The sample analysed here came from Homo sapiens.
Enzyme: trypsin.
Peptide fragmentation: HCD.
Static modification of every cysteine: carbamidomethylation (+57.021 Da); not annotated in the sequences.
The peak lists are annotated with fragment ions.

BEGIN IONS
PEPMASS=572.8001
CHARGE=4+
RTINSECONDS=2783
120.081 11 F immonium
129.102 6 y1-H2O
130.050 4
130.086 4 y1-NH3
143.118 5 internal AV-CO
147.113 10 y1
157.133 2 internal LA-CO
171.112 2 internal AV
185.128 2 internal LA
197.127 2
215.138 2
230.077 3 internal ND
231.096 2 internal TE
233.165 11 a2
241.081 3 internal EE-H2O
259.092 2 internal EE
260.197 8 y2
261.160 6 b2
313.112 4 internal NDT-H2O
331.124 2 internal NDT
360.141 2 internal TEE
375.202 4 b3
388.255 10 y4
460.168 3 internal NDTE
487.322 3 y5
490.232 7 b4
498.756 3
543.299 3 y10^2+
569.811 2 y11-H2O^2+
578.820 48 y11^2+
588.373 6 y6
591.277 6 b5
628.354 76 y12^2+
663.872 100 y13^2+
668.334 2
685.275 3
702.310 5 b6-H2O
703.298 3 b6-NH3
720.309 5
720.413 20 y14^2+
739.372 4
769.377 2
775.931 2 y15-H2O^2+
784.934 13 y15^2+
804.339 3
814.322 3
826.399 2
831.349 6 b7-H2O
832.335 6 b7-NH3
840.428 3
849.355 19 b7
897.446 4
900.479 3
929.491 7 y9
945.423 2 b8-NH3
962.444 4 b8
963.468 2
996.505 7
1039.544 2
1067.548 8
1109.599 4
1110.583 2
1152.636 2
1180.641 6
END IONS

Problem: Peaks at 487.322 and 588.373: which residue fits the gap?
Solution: Gap 101.051: threonine (T), residue mass 101.048.

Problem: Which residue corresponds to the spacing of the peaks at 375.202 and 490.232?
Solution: Gap 115.030: aspartate (D), residue mass 115.027.

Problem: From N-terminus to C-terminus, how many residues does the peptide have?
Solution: Its length is 21 residues.

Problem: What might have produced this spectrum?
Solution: FLNDTEELAVARPEDTVGALK (99%)